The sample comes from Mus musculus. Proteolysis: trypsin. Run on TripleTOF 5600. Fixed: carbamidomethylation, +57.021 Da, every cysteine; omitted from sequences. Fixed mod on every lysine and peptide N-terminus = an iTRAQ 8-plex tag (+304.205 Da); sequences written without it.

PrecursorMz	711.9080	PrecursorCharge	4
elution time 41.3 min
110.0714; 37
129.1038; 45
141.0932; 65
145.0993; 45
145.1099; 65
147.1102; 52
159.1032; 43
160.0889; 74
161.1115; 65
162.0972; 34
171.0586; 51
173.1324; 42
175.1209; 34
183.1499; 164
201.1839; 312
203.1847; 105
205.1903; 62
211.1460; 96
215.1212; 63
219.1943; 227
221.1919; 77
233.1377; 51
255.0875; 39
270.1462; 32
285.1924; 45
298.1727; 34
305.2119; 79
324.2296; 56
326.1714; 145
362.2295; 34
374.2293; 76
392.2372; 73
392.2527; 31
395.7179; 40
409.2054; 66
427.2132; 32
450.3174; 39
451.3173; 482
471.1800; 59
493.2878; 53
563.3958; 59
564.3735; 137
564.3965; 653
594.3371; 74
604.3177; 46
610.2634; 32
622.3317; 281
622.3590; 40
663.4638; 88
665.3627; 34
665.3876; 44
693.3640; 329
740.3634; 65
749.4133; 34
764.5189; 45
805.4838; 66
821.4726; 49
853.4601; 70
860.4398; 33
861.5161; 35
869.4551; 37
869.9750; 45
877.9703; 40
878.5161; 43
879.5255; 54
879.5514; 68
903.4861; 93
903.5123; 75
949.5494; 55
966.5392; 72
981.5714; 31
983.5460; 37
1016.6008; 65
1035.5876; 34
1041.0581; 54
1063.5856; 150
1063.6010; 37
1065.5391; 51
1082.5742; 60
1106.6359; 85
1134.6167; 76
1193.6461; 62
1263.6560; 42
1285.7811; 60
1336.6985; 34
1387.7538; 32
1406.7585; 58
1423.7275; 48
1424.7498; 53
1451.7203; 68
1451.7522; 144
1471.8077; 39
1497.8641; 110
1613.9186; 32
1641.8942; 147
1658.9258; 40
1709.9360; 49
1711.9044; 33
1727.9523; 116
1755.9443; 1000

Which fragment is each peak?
{"b14": 1755.94, "y2": 564.40, "y1": 451.32, "b4": 693.36, "b3": 622.33, "b13": 1641.89, "int(PLD)": 326.17, "a14": 1727.95, "b11": 1497.86, "y3": 663.46, "tag ion": 305.21, "b6": 903.51, "a3": 594.34, "b1": 392.24, "y5": 879.55, "b7": 1016.60, "b9": 1285.78, "b18-H2O++": 1082.57, "int(PDSGN)": 471.18, "int(PLI)": 324.23, "b17++": 1041.06, "b2": 493.29, "b13++": 821.47, "b3-H2O": 604.32, "y4": 764.52, "b14-NH3++": 869.98, "y10-H2O++": 665.39, "y9-NH3++": 622.36, "b16++": 983.55, "a13": 1613.92}

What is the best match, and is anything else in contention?
STEAPLIIRPDSGNPLDTVLK 0.99

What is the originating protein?
Nicotinamide phosphoribosyltransferase (Nampt, Q99KQ4), residues 303 to 323.